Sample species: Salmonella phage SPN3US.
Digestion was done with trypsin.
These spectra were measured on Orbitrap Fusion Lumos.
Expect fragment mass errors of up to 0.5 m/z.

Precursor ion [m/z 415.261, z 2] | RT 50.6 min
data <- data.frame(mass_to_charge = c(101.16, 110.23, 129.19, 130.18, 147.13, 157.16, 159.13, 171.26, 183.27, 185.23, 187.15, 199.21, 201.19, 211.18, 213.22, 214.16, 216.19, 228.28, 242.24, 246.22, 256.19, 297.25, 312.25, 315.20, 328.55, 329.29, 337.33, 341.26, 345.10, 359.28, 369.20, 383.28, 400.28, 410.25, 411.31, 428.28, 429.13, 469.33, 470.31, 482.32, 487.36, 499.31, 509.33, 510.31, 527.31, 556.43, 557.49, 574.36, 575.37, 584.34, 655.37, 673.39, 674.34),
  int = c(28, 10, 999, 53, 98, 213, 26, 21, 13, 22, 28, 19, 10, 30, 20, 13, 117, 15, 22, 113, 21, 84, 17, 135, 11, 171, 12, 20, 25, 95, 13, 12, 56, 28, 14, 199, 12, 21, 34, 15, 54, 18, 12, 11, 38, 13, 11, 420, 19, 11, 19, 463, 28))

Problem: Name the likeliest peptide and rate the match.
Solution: GVVSQLVK
Certainty: very high, 99%
Alternative assignments: none

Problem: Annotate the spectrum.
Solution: 129.19 a2, 147.13 y1, 157.16 b2, 246.22 y2, 256.19 b3, 315.20 a4, 359.28 y3, 469.33 y4-H2O, 470.31 y4-NH3, 487.36 y4, 574.36 y5, 575.37 y5+i, 673.39 y6, 674.34 y6+i

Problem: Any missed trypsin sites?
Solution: It has none.